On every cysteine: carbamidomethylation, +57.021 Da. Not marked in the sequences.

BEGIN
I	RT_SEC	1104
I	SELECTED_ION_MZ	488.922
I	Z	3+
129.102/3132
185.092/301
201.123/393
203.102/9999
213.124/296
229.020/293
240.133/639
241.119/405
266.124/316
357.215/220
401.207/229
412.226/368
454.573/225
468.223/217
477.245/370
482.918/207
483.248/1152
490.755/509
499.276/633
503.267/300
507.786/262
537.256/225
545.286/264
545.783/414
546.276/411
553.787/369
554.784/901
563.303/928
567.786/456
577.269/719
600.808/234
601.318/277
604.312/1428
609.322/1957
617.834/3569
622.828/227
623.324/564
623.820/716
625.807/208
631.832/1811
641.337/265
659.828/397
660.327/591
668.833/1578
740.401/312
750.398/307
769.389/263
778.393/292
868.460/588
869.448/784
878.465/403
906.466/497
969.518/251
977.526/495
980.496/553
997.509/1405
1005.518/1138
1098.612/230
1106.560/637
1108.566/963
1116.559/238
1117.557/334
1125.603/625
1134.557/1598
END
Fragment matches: y2 = 203.10; y4 = 468.22; y8 = 980.50; y8^2 = 490.76; y9 = 1108.57; y9^2 = 554.78; y10^2 = 604.31; y11^2 = 668.83; b3 = 357.22; b8^2 = 499.28; b9 = 1125.60; b9^2 = 563.30; b10^2 = 631.83; y2-18 = 185.09; y9-18^2 = 545.78; y9-17^2 = 546.28; y11-18^2 = 659.83; y11-17^2 = 660.33; b2-18 = 240.13; b2-17 = 241.12; b10-18^2 = 622.83; b10-17^2 = 623.32; precursor-18^3 = 482.92; precursor-17^3 = 483.25; QH internal = 266.12; RDQH internal = 537.26
Best candidate: KEVQQIRDQHPS [high]
Modifications: none; Formula: C61H101N21O21; Backbone bonds with an ion: 7 of 11; Source protein: Microtubule-associated protein 1 light chain 3 alpha (MAP1LC3A, Q9H492); Position in protein: 18-29; Neutral mass: 1463.744 Da

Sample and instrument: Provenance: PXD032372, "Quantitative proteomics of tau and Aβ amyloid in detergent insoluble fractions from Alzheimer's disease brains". Organism of origin: Homo sapiens. Sample details: material: frontal cortex; clinical group: Alzheimer's disease. Digestion protease: Lys-N. MS/MS on Orbitrap Eclipse, fragmentation by HCD.